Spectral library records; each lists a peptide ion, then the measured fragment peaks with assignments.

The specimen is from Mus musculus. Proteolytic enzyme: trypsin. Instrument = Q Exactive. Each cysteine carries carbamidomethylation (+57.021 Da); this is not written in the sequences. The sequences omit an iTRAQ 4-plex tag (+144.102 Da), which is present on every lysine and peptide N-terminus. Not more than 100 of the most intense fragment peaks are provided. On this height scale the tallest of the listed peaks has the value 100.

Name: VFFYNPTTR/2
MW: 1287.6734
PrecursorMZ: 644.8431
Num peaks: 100
110.071 17
112.087 6 Imm-R-17
120.081 22 Imm-F
136.076 14 Imm-Y
145.108 75 tag ion
157.108 4 y1-18
158.092 18 y1-17
163.118 6
171.113 6 PT-28 internal
175.119 96 y1
199.108 5 PT internal
202.130 7
212.103 5 NP internal
215.113 4
216.134 4
216.182 22 a1
218.162 28
244.177 28 b1
246.157 27
247.144 7
249.124 4
259.140 11 y2-17
267.149 7 FF-28 internal
273.119 7
276.166 6 y2
278.113 6 YN internal
282.144 5
291.215 19
295.144 10 FF internal
311.138 4 FY internal
315.213 5
331.245 4
359.241 26
360.190 4 y3-17
362.252 4
372.188 6
372.747 7
391.246 14 b2
394.212 6
398.252 3
404.227 5
404.299 4
413.216 4
414.235 6
425.183 5 FYN internal
430.315 11
439.229 4
457.241 38 y4-17
458.207 5 FFY internal
458.310 26
474.267 29 y4
510.320 14 a3
523.299 4
538.315 23 b3
551.295 3
552.297 4
562.366 4
571.284 18 y5-17
571.394 8
572.398 8
588.310 20 y5
603.322 20
613.317 4
634.332 7
635.341 9
636.354 4
653.350 3
662.312 7
673.382 5 a4
701.379 8 b4
716.405 15
717.408 22
736.400 4
737.402 6
751.374 36 y6
782.406 4
800.415 4
815.422 11 b5
829.490 14
830.493 32
884.477 4
898.442 43 y7
928.557 6
929.562 17
941.492 11
998.504 6
1001.483 8
1027.500 4 y8-18
1028.490 5 y8-17
1041.537 5
1042.539 21
1042.648 13
1045.511 100 y8
1081.528 7
1099.560 8
1100.556 9
1126.563 4
1143.585 32
1143.696 23
1144.579 100
ID confidence: firm